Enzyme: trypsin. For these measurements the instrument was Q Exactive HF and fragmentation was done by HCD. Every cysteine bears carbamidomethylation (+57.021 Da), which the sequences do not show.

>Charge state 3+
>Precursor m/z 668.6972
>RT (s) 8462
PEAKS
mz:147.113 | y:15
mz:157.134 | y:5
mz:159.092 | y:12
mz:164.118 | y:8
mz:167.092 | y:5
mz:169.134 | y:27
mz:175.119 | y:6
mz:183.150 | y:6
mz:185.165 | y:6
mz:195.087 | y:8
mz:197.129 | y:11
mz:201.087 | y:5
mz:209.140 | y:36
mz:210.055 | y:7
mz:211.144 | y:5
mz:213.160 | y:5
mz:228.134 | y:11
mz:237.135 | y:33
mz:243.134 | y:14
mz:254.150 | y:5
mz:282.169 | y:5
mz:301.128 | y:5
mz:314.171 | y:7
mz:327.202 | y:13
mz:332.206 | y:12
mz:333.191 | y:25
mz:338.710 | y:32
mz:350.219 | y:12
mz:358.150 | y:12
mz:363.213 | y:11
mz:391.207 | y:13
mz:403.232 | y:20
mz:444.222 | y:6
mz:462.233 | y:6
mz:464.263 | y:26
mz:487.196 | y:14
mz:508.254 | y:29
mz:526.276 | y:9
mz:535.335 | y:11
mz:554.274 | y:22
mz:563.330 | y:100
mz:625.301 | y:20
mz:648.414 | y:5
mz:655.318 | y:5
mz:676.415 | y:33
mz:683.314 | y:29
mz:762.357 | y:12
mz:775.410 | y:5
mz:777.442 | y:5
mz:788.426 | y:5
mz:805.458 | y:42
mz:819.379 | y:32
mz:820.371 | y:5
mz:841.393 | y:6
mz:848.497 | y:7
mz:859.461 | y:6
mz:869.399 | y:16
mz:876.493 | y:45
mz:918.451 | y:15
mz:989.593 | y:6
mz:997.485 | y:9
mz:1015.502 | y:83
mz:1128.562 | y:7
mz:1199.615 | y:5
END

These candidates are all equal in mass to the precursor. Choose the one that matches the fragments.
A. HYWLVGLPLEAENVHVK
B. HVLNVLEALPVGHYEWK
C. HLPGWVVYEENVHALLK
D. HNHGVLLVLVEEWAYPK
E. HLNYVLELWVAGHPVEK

Answer: B
In terms of matched b and y ions, the counts are 2 for A, 20 for B, 1 for C, 2 for D and 2 for E.

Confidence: 99%
Explained peaks:
ion	m/z
b5+	563.330
y8+	1015.502
b8+	876.493
b7+	805.458
a2+	209.140
b6+	676.415
b2+	237.135
y6+	819.379
b6++	338.710
int(PVGHYE)	683.314
y8++	508.254
int(PV-CO)	169.134
b4+	464.263
y2+	333.191
int(PVGHY)	554.274
y4+	625.301
b7++	403.232
y7+	918.451
y1+	147.113
int(GHYE)	487.196
int(LE)	243.134
int(VLN)	327.202
int(PVGH)	391.207
y5+	762.357
Imm-W	159.092
b3-H2O+	332.206
b3+	350.219
int(GHY)	358.150
int(LN)	228.134
a5+	535.335
int(PV)	197.129
y8-H2O+	997.485
int(GH)	195.087
a8+	848.497
int(LEA)	314.171
int(VL-CO)	185.165
y3+	462.233
y3-H2O+	444.222
int(LP-CO)	183.150
b8-NH3+	859.461
int(PVG)	254.150
y10+	1199.615
int(HY)	301.128
int(VL)	213.160
int(EA)	201.087
int(LP)	211.144
b5++	282.169
b7-NH3+	788.426
int(GH-CO)	167.092